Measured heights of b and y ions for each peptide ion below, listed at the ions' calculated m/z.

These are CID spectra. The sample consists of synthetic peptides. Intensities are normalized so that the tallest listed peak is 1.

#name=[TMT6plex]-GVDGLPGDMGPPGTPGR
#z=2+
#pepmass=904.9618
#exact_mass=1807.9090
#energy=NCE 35
287.192 | 0.04 b1;
329.193 | 0.03 y3;
386.260 | 0.07 b2;
430.241 | 0.02 y4;
487.262 | 0.02 y5;
501.287 | 0.68 b3;
558.308 | 0.17 b4;
584.315 | 0.02 y6;
671.393 | 0.39 b5;
681.368 | 0.08 y7;
712.335 | 0.01 y15++;
738.389 | 0.08 y8;
761.870 | 0.01 y16++;
768.445 | 0.02 b6;
825.467 | 0.08 b7;
869.430 | 1.00 y9;
940.494 | 0.63 b8;
984.457 | 0.03 y10;
1041.478 | 0.02 y11;
1071.534 | 0.06 b9;
1128.556 | 0.10 b10;
1138.531 | 0.50 y12;
1225.608 | 0.01 b11;
1251.615 | 0.03 y13;
1308.636 | 0.60 y14;
1423.663 | 0.05 y15;
1480.730 | 0.04 b14;
1522.732 | 0.01 y16;
1634.805 | 0.03 b16

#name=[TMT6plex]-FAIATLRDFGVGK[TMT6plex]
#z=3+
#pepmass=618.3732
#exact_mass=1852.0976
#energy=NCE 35
188.642 | 0.02 y1++;
368.731 | 0.02 y5++;
376.276 | 0.08 y1;
377.239 | 0.20 b1;
433.297 | 0.47 y2;
448.276 | 0.18 b2;
504.295 | 0.02 y7++;
532.366 | 0.12 y3;
559.332 | 0.21 b8++;
561.360 | 0.28 b3;
589.387 | 0.28 y4;
611.361 | 0.02 y9++;
632.397 | 0.15 b4;
733.445 | 0.12 b5;
736.456 | 0.28 y5;
739.422 | 1.00 b12++;
846.529 | 0.05 b6;
1117.657 | 0.01 b8;
1120.668 | 0.01 y8;
1321.747 | 0.02 b10

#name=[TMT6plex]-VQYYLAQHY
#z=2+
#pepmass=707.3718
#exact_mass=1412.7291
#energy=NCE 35
319.140 | 0.28 y2;
329.239 | 0.03 b1;
447.199 | 0.02 y3;
457.297 | 0.03 b2;
518.236 | 0.06 y4;
616.835 | 0.71 b8++;
620.361 | 0.07 b3;
631.320 | 0.04 y5;
783.424 | 0.18 b4;
794.383 | 0.02 y6;
896.508 | 0.28 b5;
957.446 | 0.02 y7;
967.545 | 0.34 b6;
1085.505 | 0.03 y8;
1095.604 | 1.00 b7

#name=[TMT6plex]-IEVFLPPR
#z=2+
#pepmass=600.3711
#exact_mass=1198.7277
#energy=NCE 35
175.119 | 0.04 y1;
272.172 | 0.03 y2;
315.192 | 0.16 y5++;
343.254 | 0.26 b1;
369.224 | 0.30 y3;
429.248 | 0.02 y7++;
472.297 | 0.62 b2;
482.309 | 0.12 y4;
571.365 | 0.29 b3;
629.377 | 0.20 y5;
718.434 | 0.67 b4;
728.445 | 0.42 y6;
831.518 | 1.00 b5;
857.488 | 0.47 y7;
928.570 | 0.05 b6;
1025.623 | 0.05 b7

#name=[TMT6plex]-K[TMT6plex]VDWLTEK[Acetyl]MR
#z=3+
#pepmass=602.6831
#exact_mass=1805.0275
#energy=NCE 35
294.218 | 0.04 b1++;
343.752 | 0.03 b2++;
401.265 | 1.00 b3++;
476.265 | 0.07 y3;
494.305 | 0.07 b4++;
550.847 | 0.13 b5++;
587.428 | 0.02 b1;
665.892 | 0.13 b7++;
706.355 | 0.12 y5;
750.945 | 0.15 b8++;
801.523 | 0.03 b3;
816.465 | 0.08 b9++;
819.439 | 0.06 y6;
987.603 | 0.01 b4;
1005.519 | 0.33 y7;
1120.546 | 0.02 y8;
1219.614 | 0.02 y9